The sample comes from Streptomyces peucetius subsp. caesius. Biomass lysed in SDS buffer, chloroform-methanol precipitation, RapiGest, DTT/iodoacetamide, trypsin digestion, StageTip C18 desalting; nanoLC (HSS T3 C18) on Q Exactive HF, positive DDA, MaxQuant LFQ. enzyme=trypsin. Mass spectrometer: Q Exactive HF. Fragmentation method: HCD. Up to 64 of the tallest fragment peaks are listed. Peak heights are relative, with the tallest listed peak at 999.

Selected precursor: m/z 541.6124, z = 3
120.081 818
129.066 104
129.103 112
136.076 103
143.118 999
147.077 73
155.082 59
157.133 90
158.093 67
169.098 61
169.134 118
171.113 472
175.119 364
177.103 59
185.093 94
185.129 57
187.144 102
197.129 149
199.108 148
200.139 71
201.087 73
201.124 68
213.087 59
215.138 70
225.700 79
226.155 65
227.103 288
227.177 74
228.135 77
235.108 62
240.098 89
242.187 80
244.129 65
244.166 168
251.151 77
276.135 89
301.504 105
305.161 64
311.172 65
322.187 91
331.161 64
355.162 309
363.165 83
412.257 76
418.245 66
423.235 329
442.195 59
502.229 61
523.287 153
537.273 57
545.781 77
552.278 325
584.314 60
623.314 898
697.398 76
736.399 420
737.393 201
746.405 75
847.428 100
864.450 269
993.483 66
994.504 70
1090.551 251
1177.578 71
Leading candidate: AVAGFSPEQIAETFR - 99%
Mods: none; Cleavages seen: 10 of 14; Precursor neutral mass: 1621.815 Da; Order taken from the database: A1-V2, A3-F5, P7-E8
Peak annotations: 143.118 a2; 623.314 y5; 120.081 imm. F; 171.113 b2; 736.399 y6; 175.119 y1; 423.235 y3; 552.278 y4; 355.162 internal PEQ; 227.103 internal PE; 864.450 y7; 1090.551 y9; 199.108 internal PE-CO; 129.066 internal AG; 847.428 y7-NH3; 185.093 internal SP; 322.187 y2; 157.133 internal IA-CO; 276.135 internal AGF; 363.165 internal AGFS; 228.135 internal VAG; 545.781 y9^2+; 201.087 internal AE; 1177.578 y10; 158.093 y1-NH3; 305.161 y2-NH3; 235.108 internal FS; 442.195 internal SPEQ; 537.273 y9-NH3^2+; 185.129 internal IA